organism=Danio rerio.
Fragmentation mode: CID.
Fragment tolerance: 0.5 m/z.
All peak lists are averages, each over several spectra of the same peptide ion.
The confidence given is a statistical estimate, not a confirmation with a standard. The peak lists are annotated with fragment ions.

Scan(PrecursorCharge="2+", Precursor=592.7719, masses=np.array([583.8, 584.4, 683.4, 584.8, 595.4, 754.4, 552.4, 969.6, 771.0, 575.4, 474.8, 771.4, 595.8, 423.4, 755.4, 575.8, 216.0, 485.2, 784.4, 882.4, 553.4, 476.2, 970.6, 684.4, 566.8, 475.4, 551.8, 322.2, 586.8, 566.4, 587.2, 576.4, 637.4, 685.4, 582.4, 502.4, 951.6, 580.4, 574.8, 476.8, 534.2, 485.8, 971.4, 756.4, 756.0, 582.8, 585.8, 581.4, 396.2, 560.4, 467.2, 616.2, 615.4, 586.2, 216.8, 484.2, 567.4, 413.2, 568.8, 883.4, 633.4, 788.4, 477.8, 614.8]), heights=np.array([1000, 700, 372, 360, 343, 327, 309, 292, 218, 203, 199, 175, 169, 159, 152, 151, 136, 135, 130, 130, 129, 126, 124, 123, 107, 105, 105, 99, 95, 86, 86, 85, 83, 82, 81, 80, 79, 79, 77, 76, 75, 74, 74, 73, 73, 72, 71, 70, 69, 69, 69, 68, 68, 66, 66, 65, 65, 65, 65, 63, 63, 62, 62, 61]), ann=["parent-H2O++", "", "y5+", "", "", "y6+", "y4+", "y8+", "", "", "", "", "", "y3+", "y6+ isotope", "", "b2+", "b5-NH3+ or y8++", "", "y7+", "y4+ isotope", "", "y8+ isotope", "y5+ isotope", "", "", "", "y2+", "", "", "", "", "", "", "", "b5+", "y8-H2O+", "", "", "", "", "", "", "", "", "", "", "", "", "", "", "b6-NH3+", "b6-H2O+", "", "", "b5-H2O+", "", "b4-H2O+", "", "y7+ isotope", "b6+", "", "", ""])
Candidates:
1. TNSQAMETFR, high, 99%
Mods: none
Formula: C48H77N15O18S
Matched intensity: 44%
Bond coverage: 7 of 9
Order not shown by the fragments: T1-N2, F9-R10